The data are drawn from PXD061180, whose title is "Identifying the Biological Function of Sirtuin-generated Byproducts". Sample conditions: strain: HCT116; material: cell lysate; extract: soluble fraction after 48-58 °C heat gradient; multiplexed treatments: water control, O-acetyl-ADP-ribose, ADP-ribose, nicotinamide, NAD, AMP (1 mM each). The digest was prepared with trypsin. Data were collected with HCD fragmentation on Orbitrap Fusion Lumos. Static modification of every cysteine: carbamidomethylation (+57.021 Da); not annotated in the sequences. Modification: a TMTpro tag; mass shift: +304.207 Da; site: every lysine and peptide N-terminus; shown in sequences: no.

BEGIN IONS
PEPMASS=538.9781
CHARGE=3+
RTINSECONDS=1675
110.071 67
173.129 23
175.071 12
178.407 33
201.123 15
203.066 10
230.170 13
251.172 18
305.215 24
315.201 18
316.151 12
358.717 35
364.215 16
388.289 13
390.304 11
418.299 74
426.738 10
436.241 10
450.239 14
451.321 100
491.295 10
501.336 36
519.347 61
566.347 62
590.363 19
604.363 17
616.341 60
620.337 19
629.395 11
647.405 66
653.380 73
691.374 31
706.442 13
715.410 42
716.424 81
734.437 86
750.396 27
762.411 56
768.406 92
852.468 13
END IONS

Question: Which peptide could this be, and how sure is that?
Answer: LTQSLDSDK (confidence 0.99)

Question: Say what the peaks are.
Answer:
  451.321 y1 +K
  566.347 y2 +D
  653.380 y3 +S
  768.406 y4 +D
  418.299 b1 +L
  519.347 b2 +T
  647.405 b3 +Q
  734.437 b4 +S
  750.396 y4-H2O
  501.336 b2-H2O
  629.395 b3-H2O
  716.424 b4-H2O
  390.304 a1
  706.442 a4
  173.129 int SL-CO
  175.071 int DS-CO
  201.123 int SL
  203.066 int DS
  316.151 int SLD
  305.215 whole tag

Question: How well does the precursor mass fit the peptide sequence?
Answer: The theoretical m/z is 538.9780, which gives an error of +0.2 ppm.

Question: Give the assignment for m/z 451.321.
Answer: m/z 451.321 is due to y1, that is, the last residue (K), charge 1+.